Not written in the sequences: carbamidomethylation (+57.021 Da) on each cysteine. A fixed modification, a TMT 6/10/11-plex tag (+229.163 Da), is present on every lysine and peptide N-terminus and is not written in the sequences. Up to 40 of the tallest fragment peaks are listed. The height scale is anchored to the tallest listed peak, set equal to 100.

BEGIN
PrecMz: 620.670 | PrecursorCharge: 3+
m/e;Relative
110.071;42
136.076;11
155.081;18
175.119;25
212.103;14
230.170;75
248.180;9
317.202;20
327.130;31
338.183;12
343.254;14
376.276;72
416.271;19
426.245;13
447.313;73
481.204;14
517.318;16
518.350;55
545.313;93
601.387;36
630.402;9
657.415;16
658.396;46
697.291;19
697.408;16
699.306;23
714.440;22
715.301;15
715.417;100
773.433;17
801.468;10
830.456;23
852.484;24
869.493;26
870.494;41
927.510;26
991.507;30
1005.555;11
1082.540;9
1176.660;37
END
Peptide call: SVELGPGP(+15.99)GGDMAAK - toss-up, 60%; SVELGPGPGGDM(+15.99)AAK - long shot, 35%
From protein: Potassium-transporting ATPase alpha chain 1 (ATP4A, P20648)
Position in protein: 11-25
Protein's organism: Homo sapiens
Annotated peaks, assuming the first:
- 376.276: y1
- 447.313: y2
- 518.350: y3
- 991.507: y8
- 317.202: b1
- 416.271: b2
- 545.313: b3
- 658.396: b4
- 715.417: b5
- 869.493: b7
- 697.408: b5-H2O
- 517.318: a3
- 630.402: a4
- 155.081: internal GP
- 212.103: internal GPG
- 230.170: tag ion

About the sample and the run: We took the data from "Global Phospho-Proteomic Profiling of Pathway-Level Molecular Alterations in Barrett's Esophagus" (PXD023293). organism=Homo sapiens. The digest was prepared with trypsin. Spectra from Q Exactive HF-X. The peak lists were processed by MaxQuant, which moves fragments of known charge to their 1+ m/z.